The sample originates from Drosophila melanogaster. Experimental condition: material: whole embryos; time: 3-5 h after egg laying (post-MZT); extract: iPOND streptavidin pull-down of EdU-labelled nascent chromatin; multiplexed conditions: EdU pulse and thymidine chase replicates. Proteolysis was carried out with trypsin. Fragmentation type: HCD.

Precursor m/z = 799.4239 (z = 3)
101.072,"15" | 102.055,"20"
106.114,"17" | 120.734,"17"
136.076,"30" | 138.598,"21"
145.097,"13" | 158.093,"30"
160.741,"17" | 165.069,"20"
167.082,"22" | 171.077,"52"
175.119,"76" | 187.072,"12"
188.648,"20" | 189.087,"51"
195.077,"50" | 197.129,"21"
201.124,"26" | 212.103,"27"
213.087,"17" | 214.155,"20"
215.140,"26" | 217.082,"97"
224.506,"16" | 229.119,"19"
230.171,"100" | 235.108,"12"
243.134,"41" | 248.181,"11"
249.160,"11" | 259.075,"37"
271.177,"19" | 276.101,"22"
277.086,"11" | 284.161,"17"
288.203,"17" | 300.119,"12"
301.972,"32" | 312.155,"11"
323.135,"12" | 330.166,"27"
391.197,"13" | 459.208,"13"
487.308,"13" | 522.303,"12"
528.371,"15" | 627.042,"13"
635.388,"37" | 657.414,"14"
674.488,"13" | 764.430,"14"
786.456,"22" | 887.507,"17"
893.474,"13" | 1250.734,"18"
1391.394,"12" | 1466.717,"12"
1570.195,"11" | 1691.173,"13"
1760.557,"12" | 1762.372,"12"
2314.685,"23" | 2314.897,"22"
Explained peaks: 175.12 (y1 +R), 288.20 (y2 +L), 522.30 (y4 +AY), 635.39 (y5 +L), 764.43 (y6 +E), 893.47 (y7 +E), 1250.73 (y8 +K(tmt)), 217.08 (b2 +TD), 330.17 (b3 +L), 459.21 (b4 +E), 158.09 (y1-NH3), 271.18 (y2-NH3), 887.51 (y13-NH3^2), 312.16 (b3-H2O), 189.09 (a2), 528.37 (int. GLK(tmt)), 657.41 (int. EGLK(tmt)), 101.07 (imm(Q)), 102.06 (imm(E)), 136.08 (imm(Y)), 230.17 (tag ion)
Best candidate: TDLEM(ox)QIEGLK(tmt)EELAYLR (confidence 99%)
Calculated mass: 2395.2508 Da
Error: -0.4 ppm
Source protein: Keratin, type I cytoskeletal 16 (KRT16, P08779)
Species: Homo sapiens
Observed mass: 2395.250 Da
Order not fixed by the main ion series: T1-D2, M5-L10, A15-Y16